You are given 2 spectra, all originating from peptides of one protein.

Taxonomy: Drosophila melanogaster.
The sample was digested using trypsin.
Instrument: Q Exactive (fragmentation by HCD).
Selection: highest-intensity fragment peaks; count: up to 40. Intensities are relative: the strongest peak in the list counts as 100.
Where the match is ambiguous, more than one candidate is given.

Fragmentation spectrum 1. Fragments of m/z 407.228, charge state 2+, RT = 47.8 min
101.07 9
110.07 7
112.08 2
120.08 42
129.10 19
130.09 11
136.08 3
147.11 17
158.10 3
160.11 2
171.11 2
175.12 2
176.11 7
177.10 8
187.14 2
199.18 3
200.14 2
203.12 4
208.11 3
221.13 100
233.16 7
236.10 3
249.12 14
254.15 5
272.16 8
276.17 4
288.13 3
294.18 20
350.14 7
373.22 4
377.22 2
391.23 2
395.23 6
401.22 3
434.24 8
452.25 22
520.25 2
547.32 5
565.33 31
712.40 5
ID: TFIGTFK, near certain
Explained peaks: 120.08 = immonium F; 129.10 = y1-H2O; 130.09 = y1-NH3; 147.11 = y1; 171.11 = int. IG; 221.13 = a2; 249.12 = b2; 254.15 = int. IGT-H2O; 272.16 = int. IGT; 276.17 = y2-H2O; 294.18 = y2; 377.22 = y3-H2O; 395.23 = y3; 401.22 = b4-H2O; 434.24 = y4-H2O; 452.25 = y4; 547.32 = y5-H2O; 565.33 = y5; 712.40 = y6

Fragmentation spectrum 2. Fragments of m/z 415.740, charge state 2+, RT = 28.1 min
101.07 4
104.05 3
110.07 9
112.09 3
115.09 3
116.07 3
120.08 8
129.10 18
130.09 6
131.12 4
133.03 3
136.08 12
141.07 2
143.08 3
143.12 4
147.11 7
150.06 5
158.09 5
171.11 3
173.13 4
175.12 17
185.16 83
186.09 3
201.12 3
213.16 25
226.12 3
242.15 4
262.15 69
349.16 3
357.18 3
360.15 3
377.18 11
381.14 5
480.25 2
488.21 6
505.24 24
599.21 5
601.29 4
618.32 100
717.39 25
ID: IVLQDSR, near certain
Explained peaks: 101.07 = immonium Q; 112.09 = immonium R-NH3; 158.09 = y1-NH3; 175.12 = y1; 185.16 = a2; 213.16 = b2; 242.15 = int. LQ; 262.15 = y2; 357.18 = int. LQD; 360.15 = y3-NH3; 377.18 = y3; 488.21 = y4-NH3; 505.24 = y4; 601.29 = y5-NH3; 618.32 = y5; 717.39 = y6

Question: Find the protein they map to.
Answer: Small nuclear ribonucleoprotein-associated protein B (SmB, Q05856).

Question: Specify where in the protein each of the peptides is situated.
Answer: IVLQDSR (19-25), TFIGTFK (26-32).

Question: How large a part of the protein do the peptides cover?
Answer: They cover 7% of the protein, 14 of its 199 residues.